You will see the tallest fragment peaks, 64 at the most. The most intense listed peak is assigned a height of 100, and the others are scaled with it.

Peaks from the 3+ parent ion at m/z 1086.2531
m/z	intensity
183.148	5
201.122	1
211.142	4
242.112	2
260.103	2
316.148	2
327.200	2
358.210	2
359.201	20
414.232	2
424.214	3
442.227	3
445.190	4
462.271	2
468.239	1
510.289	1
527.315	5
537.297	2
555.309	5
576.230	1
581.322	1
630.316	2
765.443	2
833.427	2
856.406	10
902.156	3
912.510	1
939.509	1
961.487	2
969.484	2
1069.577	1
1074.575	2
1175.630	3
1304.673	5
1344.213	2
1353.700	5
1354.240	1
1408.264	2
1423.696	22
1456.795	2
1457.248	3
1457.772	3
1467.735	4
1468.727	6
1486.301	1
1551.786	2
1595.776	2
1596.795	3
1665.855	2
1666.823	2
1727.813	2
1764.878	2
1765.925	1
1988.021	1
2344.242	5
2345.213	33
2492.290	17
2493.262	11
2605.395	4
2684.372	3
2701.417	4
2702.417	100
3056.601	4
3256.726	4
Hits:
1. LSSGPLPIFPLEQLVNKPVEELPEGVDPSR	confident
Bond coverage: 15 of 29
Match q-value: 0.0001
Protein match: Villin-1 (VIL1, P09327)
Species: Homo sapiens
Measured neutral mass: 3255.737 Da
Specificity: one end was not made by the enzyme
Order not fixed by the main ion series: L1-S2, S3-G4, P10-L14, P18-E21, P23-E24, G25-D27, P28-R30
Annotated peaks:
183.148	5	int. PL-CO
201.122	1	b2
211.142	4	int. PL
242.112	2	int. SGP
260.103	2	?
316.148	2	?
327.200	2	int. LVN
358.210	2	int. PIF
359.201	20	y3
414.232	2	a5
424.214	3	b5-H2O
442.227	3	b5
445.190	4	?
462.271	2	?
468.239	1	int. PLEQ
510.289	1	?
527.315	5	a6
537.297	2	b6-H2O
555.309	5	b6
576.230	1	?
581.322	1	int. PLEQL
630.316	2	y6
765.443	2	b8
833.427	2	y15++
856.406	10	y8
902.156	3	?
912.510	1	b9
939.509	1	?
961.487	2	?
969.484	2	y9
1069.577	1	?
1074.575	2	?
1175.630	3	?
1304.673	5	?
1344.213	2	?
1353.700	5	?
1354.240	1	?
1408.264	2	y25++
1423.696	22	y13
1456.795	2	y26++
1457.248	3	?
1457.772	3	?
1467.735	4	?
1468.727	6	?
1486.301	1	?
1551.786	2	y14
1595.776	2	?
1596.795	3	?
1665.855	2	?
1666.823	2	?
1727.813	2	?
1764.878	2	y16
1765.925	1	?
1988.021	1	y18-H2O
2344.242	5	?
2345.213	33	y21
2492.290	17	y22
2493.262	11	?
2605.395	4	y23
2684.372	3	?
2701.417	4	?
2702.417	100	y24
3056.601	4	y28
3256.726	4	precursor

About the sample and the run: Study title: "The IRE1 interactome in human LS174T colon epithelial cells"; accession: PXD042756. Sample origin: Homo sapiens. Sample details: strain: LS174T; material: colon epithelial cell line. For digestion, trypsin was used. MS/MS acquired on Q Exactive. Peaks come from MaxQuant's processed lists, in which most multiply charged fragments are given as 1+.